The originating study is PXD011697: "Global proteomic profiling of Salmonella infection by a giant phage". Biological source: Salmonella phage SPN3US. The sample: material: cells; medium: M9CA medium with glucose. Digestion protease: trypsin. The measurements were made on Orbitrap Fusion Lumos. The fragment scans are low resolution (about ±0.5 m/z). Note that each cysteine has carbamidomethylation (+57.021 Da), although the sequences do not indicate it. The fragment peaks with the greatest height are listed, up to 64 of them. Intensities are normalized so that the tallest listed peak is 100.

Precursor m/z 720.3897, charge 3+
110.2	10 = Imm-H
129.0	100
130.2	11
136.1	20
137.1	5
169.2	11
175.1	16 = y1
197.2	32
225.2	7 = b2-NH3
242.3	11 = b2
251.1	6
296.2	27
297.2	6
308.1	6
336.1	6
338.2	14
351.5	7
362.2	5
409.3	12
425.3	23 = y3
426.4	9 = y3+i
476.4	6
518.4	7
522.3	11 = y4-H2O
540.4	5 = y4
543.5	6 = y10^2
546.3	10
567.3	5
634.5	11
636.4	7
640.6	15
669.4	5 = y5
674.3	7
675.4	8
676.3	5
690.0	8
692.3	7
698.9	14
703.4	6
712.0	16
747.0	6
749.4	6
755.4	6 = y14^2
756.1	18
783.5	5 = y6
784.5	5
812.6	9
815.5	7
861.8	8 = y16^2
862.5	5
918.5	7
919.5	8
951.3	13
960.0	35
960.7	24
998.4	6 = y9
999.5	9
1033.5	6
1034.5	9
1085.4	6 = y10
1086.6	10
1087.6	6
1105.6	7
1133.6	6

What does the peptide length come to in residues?
Number of residues: 20.

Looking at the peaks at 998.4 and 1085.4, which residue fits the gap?
The two peaks differ by 87.0; this matches serine (S), residue mass 87.0.

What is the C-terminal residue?
R, that is, arginine.

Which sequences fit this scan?
KIPVVIHSSLSGSANEDHIR
Certainty: confident, 99%

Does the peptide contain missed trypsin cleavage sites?
1, namely after K1.

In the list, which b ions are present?
b2.